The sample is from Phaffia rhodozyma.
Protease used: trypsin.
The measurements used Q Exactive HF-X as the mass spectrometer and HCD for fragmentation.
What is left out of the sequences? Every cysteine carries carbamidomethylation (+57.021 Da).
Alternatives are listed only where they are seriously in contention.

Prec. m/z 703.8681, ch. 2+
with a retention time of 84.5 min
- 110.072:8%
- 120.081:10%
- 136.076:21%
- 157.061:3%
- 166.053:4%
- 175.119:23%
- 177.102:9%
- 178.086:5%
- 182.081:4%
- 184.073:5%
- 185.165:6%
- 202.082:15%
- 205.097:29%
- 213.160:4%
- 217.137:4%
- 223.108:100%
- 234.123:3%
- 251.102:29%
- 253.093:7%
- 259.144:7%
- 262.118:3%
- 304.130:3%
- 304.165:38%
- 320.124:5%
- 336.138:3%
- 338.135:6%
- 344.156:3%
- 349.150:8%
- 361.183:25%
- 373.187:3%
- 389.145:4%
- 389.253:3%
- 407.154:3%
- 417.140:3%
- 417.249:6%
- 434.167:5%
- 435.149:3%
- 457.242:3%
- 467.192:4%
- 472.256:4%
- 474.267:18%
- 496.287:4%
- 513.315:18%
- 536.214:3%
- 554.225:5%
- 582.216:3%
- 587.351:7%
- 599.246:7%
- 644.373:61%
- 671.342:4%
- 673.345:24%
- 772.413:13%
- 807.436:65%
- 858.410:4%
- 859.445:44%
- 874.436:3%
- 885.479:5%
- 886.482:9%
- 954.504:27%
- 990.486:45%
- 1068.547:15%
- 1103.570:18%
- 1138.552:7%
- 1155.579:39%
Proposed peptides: {"GFVIMSVCPIQR": 0.99}
Modified residues: only the fixed ones
Molecular formula: C62H103N17O16S2
Calculated monoisotopic mass: 1405.7210 Da
Mass error: +0.5 ppm
Intensity explained: 32%
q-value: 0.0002
Taxon: Phaffia rhodozyma
Order not shown by the fragments: G1-F2, P9-Q11
Identified fragments:
175.119 → y1
513.315 → y4
673.345 → y5
772.413 → y6
859.445 → y7
990.486 → y8
1103.570 → y9
205.097 → b2
304.165 → b3
417.249 → b4
496.287 → y4-NH3
177.102 → a2
389.253 → a4
120.081 → F immonium